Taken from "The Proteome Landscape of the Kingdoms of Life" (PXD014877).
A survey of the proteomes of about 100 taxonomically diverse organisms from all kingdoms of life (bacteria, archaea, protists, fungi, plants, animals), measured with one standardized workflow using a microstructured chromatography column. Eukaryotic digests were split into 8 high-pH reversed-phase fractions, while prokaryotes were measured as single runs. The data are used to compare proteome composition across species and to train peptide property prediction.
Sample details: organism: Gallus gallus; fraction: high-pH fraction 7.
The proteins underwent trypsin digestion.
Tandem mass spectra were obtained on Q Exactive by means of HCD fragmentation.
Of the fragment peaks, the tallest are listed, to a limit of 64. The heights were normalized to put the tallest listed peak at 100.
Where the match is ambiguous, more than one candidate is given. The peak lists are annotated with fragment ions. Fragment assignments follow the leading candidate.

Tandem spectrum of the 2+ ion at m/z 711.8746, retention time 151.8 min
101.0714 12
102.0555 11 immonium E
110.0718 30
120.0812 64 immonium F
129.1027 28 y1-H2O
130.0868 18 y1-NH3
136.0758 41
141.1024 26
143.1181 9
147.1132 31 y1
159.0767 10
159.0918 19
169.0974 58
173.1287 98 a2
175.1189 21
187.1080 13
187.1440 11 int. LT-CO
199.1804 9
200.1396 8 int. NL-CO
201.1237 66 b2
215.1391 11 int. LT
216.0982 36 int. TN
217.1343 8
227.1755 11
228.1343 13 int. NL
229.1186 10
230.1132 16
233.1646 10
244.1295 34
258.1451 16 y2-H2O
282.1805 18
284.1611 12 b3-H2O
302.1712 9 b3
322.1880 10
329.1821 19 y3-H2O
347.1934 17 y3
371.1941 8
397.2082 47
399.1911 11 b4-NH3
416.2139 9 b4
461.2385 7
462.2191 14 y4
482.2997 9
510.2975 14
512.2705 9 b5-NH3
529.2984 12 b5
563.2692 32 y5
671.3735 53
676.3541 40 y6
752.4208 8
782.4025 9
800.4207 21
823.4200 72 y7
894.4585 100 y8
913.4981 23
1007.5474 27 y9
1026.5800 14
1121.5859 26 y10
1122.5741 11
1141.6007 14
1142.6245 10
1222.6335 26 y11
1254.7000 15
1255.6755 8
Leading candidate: SLTNLAFLTDAEK
P(correct): 0.99
PTMs: none
Elemental formula: C63H103N15O22
Precursor error: -3.9 ppm
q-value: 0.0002
Organism: Gallus gallus
Residues whose order the peaks leave open: S1-L2, A11-E12